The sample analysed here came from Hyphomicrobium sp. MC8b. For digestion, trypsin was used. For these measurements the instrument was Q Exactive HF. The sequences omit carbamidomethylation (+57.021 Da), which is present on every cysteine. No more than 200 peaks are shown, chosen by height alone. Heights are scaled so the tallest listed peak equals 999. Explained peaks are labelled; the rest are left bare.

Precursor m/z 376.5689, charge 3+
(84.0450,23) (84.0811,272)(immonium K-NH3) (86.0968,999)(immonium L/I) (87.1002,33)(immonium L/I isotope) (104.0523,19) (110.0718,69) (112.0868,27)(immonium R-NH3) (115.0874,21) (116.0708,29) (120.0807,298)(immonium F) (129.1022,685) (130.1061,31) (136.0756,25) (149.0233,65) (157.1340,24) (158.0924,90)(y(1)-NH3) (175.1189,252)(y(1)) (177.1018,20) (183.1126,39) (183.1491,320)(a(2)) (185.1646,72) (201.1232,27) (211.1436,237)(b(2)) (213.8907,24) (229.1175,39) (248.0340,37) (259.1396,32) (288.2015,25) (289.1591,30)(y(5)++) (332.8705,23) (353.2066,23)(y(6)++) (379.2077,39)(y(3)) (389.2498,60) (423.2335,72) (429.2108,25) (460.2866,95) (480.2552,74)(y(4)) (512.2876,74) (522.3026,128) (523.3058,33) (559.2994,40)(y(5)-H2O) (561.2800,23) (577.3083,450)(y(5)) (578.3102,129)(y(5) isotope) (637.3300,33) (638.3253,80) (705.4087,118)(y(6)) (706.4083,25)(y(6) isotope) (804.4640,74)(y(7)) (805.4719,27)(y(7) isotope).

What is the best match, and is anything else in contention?
LPLVKPTGFR [almost certain]

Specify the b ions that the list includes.
b2.